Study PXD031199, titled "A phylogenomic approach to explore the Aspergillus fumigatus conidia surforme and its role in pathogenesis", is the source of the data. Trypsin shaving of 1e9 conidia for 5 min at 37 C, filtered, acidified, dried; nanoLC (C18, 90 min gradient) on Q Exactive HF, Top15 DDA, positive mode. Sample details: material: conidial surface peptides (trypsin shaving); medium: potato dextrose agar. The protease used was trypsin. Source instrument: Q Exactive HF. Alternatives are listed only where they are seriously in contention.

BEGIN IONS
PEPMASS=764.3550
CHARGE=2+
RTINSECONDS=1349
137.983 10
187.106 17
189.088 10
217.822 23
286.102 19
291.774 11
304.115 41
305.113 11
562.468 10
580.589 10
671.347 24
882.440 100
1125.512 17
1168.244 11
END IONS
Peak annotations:
y6	671.347
y8 +PN	882.440
y10 +QD	1125.512
b2 +TS	189.088
b3 +D	304.115
b3-H2O	286.102
Plausible peptides:
#1 TSDVQDPNPSQSPR, 90%
Elemental formula: C61H98N20O26; Theoretical neutral mass: 1526.6961 Da; Precursor mass error: -0.4 ppm; Cleavages seen: 5 of 13; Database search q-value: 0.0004; Precursor neutral mass: 1526.695 Da; Order taken from the database: T1-S2, Q5-D6, P7-N8, P9-R14